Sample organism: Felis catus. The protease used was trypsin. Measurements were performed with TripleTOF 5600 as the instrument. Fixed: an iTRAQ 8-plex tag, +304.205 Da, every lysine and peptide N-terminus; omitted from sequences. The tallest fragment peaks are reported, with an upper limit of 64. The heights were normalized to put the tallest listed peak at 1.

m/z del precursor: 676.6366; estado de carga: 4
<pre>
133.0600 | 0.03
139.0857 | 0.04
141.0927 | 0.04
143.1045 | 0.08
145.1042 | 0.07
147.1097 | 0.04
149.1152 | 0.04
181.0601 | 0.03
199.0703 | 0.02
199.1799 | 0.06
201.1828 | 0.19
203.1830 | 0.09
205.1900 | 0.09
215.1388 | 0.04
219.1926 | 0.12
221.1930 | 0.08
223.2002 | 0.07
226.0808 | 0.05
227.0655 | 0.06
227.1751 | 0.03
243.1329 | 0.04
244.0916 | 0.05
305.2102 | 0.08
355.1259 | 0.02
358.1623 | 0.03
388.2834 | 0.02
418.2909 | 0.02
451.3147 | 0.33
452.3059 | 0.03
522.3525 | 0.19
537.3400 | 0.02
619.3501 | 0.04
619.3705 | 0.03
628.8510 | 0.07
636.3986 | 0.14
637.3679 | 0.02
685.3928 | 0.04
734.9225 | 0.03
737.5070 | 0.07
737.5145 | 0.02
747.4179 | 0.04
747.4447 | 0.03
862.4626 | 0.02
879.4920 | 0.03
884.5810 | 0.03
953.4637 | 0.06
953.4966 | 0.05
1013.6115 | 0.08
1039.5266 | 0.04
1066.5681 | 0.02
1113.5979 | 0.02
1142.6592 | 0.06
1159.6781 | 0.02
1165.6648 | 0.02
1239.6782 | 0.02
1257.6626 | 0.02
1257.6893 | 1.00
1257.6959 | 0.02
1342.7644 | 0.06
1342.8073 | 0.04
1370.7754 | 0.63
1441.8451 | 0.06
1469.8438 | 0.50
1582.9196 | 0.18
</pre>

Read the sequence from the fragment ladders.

Neutral mass 2702.517 Da (precursor m/z 676.6366, 4+).

y series read C-terminus first; origin at water plus a proton (19.018):
y1 451.3147: +432.2969 = K(+304.21)
y2 522.3525: +71.0378 = A
y3 636.3986: +114.0461 = N
y5 879.4920: +243.0934 = a gap, perhaps D + Q, or E + N, or G + W
The whole peptide (MH+) lies 1824.03 above the last y ion, matching an open gap

Reading the b ions from the N-terminus, with a proton (1.007) as the start:
b1 737.5145: +736.5072 = K(+304.21) with the terminal +304.21
b2 884.5810: +147.0665 = F
b3 1013.6115: +129.0305 = E
b4 1142.6592: +129.0477 = E
b5 1257.6959: +115.0367 = D
b6 1370.7754: +113.0795 = L/I
b7 1469.8438: +99.0684 = V
b8 1582.9196: +113.0758 = L/I

Across the two ladders, b 1582.9196 to the complement of y 879.4920: 242.12 = a gap, perhaps E + L/I, or N + Q

Combined: KFEEDLVL<gap 242.12><gap 243.0934>NAK. These steps give only the mass of each gap. Each L may be isoleucine.

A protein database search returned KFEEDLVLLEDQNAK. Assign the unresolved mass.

242.12: LE, 242.127 by calculation
243.0934: DQ, 243.086 by calculation
Whole peptide: calculated 2702.526 Da, measured 2702.517.

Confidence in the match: 99%
Peak identities:
199.1799  internal LL-CO
215.1388  internal LE-CO
227.1751  internal LL
243.1329  internal LE
244.0916  internal DQ
305.2102  whole tag
358.1623  internal EDL
451.3147  y1
522.3525  y2
619.3705  y3-NH3
636.3986  y3
737.5145  b1
747.4179  y4-NH3
862.4626  y5-NH3
879.4920  y5
884.5810  b2
1013.6115  b3
1142.6592  b4
1239.6782  b5-H2O
1257.6959  b5
1370.7754  b6
1441.8451  a7
1469.8438  b7
1582.9196  b8